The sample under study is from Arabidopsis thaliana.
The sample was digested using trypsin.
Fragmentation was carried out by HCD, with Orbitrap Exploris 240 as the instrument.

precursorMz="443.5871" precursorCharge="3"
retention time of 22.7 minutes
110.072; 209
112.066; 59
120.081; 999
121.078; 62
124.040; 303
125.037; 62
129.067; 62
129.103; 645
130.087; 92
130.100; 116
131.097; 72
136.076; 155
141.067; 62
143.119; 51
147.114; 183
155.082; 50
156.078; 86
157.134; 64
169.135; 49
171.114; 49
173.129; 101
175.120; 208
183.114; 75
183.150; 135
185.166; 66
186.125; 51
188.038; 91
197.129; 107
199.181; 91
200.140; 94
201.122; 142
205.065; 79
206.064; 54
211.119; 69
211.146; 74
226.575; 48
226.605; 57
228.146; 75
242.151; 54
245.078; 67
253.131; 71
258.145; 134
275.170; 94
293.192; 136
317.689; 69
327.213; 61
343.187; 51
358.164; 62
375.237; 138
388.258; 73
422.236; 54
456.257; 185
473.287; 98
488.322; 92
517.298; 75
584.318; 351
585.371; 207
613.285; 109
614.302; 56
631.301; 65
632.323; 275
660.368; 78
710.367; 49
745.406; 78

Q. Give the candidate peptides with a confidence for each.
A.
1. EVQHHLPIISR: very high

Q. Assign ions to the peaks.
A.
175.120 y1 +R
375.237 y3 +IS
488.322 y4 +I
585.371 y5 +P
293.192 y5++
631.301 b5
613.285 b5-H2O
201.122 a2
110.072 H immonium

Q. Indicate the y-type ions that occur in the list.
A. y1, y3, y4 and y5.

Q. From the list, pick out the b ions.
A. b5.

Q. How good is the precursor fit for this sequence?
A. The m/z calculates to 443.5860, so the error is +2.6 ppm.

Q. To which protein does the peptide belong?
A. DUF7906 domain-containing protein (AXX17_At5g57430, A0A178UTU7), residues 162 to 172; it is shared, with other genes numbering 4.